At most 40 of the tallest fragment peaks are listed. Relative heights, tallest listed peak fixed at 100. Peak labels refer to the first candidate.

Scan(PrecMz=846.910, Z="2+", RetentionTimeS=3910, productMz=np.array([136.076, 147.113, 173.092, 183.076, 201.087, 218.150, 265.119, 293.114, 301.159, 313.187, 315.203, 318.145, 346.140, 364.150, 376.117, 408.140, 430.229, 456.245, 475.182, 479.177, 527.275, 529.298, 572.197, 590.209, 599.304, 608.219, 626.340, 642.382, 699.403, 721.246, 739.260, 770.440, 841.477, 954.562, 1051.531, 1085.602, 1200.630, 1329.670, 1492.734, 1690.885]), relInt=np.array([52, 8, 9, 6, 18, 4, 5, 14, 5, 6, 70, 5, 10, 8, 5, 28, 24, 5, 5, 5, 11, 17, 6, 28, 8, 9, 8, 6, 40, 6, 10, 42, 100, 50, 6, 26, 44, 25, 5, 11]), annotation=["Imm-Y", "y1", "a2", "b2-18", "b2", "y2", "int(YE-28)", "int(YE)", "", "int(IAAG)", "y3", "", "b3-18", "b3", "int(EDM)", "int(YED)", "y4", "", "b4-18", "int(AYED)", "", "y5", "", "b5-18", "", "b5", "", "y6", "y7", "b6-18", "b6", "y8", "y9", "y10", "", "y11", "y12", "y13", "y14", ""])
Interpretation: EAYEDMIAAGIVDPAK
Certainty: 0.99
Runners-up: none in contention
Elemental formula: C74H117N17O26S; Calculated mass: 1691.8076 Da; Bonds covered: 14 of 15; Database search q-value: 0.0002; Order taken from the database: E1-A2

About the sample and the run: The sample was digested using trypsin. Analysis was carried out on Orbitrap Exploris 480.